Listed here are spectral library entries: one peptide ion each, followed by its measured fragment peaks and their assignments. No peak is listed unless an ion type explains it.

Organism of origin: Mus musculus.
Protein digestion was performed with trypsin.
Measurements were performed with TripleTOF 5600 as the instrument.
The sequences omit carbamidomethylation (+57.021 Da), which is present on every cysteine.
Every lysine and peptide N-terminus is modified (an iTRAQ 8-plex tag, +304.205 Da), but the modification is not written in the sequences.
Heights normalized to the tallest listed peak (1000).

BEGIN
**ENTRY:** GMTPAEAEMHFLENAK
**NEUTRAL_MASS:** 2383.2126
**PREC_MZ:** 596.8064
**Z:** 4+
m/e          intensity    assignment
--------------------------------------
104.055      59           imm M
110.072      478          imm H
173.092      64           int(AE-CO)
201.087      108          int(AE)
305.211      150          intact tag
362.232      1000         b1
369.173      61           int(PAEA)
451.317      372          y1
465.278      381          a2
493.271      625          b2
498.219      97           int(PAEAE)
522.348      96           y2
566.323      106          a3
576.307      228          b3-H2O
594.330      201          b3
629.253      57           int(PAEAEM)
636.391      108          y3
762.407      64           b5
765.441      60           y4
878.514      123          y5
962.484      59           b7
1025.594     53           y6
1091.531     92           b8
1222.549     65           b9
END
Match probability: 99%